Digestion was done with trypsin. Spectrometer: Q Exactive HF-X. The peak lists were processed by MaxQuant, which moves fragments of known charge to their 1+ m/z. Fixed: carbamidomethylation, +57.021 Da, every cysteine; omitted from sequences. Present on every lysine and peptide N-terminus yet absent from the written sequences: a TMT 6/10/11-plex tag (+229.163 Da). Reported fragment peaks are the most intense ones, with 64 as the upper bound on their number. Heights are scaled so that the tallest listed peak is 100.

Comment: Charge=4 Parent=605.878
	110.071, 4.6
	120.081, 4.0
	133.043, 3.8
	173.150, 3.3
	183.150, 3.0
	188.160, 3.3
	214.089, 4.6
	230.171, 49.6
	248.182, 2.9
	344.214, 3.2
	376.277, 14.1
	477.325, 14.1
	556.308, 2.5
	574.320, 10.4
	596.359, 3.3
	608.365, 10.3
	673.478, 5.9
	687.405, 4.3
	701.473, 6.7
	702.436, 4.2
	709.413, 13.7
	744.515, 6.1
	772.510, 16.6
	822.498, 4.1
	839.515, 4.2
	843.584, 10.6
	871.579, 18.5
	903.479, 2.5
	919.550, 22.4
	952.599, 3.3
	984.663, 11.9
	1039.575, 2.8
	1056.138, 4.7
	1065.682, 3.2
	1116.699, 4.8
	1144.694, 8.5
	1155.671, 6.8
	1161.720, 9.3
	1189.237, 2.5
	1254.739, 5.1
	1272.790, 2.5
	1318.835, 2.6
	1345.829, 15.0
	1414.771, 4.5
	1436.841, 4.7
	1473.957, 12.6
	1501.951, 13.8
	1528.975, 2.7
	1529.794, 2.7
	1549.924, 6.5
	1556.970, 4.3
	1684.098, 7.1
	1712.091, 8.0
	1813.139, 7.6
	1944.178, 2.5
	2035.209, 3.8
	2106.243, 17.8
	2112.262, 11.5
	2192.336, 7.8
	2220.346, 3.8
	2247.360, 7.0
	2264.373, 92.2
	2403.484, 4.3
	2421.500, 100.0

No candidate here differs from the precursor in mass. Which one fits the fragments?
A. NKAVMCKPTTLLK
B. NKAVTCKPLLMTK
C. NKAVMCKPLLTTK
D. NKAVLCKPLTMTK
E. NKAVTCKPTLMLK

Answer: D
b and y ions matched to peaks: 6 for A, 10 for B, 8 for C, 18 for D and 6 for E.

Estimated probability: 0.99
Matched peaks: tag ion at 230.17; y6+ at 919.55; b4+ at 871.58; b3+ at 772.51; y1+ at 376.28; y2+ at 477.33; b7+ at 1501.95; y4+ at 709.41; a7+ at 1473.96; b5+ at 984.66; a4+ at 843.58; y3+ at 608.37; b6+ at 1144.69; b9+ at 1712.09; b10+ at 1813.14; a9+ at 1684.10; b2+ at 701.47; y9+ at 1549.92; a3+ at 744.52; a2+ at 673.48; a6+ at 1116.70; y8+ at 1436.84; y5+ at 822.50; immonium C(cam) at 133.04; b1+ at 344.21; b11+ at 1944.18